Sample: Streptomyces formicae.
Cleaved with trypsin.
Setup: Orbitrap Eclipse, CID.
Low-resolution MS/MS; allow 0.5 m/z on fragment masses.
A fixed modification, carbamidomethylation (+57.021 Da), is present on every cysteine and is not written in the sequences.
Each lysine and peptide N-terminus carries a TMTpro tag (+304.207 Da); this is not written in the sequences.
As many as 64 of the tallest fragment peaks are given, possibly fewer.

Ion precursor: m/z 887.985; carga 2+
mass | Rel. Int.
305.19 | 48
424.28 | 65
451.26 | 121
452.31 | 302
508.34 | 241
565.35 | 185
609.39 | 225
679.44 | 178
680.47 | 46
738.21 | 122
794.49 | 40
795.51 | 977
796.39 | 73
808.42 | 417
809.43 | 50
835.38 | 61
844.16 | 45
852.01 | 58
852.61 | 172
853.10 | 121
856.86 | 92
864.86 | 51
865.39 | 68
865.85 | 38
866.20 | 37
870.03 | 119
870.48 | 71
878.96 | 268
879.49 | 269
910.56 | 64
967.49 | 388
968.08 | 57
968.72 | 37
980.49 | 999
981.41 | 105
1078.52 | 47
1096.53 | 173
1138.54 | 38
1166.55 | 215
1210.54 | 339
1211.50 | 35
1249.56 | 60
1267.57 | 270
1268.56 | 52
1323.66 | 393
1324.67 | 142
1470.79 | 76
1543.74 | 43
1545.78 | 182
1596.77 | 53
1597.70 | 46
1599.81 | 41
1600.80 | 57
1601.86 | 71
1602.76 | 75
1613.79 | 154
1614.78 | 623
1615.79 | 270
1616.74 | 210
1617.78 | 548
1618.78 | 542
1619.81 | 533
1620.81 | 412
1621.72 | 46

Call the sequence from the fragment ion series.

Precursor neutral mass is 1773.955 Da (m/z 887.985, charge state 2+).

y series read C-terminus first; origin at water plus a proton (19.018):
y1 451.26: +432.24 = K(+304.21)
y2 508.34: +57.08 = G
y3 609.39: +101.05 = T
y4 795.51: +186.12 = W
y5 910.56: +115.05 = D
y6 967.49: +56.93 = G
y7 1096.53: +129.04 = E
y8 1210.54: +114.01 = N
y9 1323.66: +113.12 = L/I
Gap from the last y ion to MH+: 451.30 = F with the terminal +304.21

b series, read from the N-terminus, starting from a proton (1.007):
b1 452.31: +451.30 = F with the terminal +304.21
b2 565.35: +113.04 = L/I
b3 679.44: +114.09 = N
b4 808.42: +128.98 = E
b5 865.39: +56.97 = G
b6 980.49: +115.10 = D
b7 1166.55: +186.06 = W
b8 1267.57: +101.02 = T
b9 1324.67: +57.10 = G
From: last b ion; to: whole peptide (MH+ - H2O); difference: 432.28 = K(+304.21)

FLNEGDWTGK is the matched peptide, and its calculated mass is 1773.955 Da. These steps cannot tell L from I.

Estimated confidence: 0.99
Ion assignments:
y1+	451.26
y2+	508.34
y3+	609.39
y4+	795.51
y5+	910.56
y6+	967.49
y7+	1096.53
y8+	1210.54
y9+	1323.66
b1+	452.31
b2+	565.35
b3+	679.44
b4+	808.42
b5+	865.39
b6+	980.49
b7+	1166.55
b8+	1267.57
b9+	1324.67
y7-H2O+	1078.52
b8-H2O+	1249.56
a1+	424.28
a7+	1138.54
precursor-H2O++	878.96
b3+ iso1	680.47
y4+ iso1	796.39
b4+ iso1	809.43
b6+ iso1	981.41
y8+ iso1	1211.50
b8+ iso1	1268.56